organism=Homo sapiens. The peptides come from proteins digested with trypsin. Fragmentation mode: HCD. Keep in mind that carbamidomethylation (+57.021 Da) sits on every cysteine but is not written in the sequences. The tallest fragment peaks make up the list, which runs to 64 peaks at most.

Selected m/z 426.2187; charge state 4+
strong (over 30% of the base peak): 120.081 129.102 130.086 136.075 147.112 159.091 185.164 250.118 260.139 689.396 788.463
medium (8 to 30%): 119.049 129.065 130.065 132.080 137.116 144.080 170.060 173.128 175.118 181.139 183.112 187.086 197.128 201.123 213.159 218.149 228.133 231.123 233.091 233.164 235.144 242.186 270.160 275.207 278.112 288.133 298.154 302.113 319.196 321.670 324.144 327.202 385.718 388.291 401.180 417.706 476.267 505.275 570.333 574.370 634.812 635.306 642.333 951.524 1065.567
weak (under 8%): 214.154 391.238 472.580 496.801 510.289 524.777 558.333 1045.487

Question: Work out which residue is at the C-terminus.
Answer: K (lysine).

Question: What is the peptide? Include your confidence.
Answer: TWKQICDKHWTAK - 0.99

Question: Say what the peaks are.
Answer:
- y1-18, 129.10
- y1-17, 130.09
- y1, 147.11
- imm W, 159.09
- y2-17, 201.12
- y2, 218.15
- a2, 260.14
- b2, 288.13
- y3, 319.20
- y5^2, 321.67
- y6^2, 385.72
- y4, 505.28
- y10-18^2, 634.81
- y10-17^2, 635.31
- y5, 642.33
- y8, 1045.49

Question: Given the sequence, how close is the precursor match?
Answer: Theory gives m/z 426.2187; the error is then 0.0 ppm.

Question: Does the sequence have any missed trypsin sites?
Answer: The count is 2, after K3 and K8.

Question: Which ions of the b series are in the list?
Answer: b2.

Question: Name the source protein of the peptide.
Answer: Lysyl oxidase homolog 2 (LOXL2, Q9Y4K0), residues 213 to 225.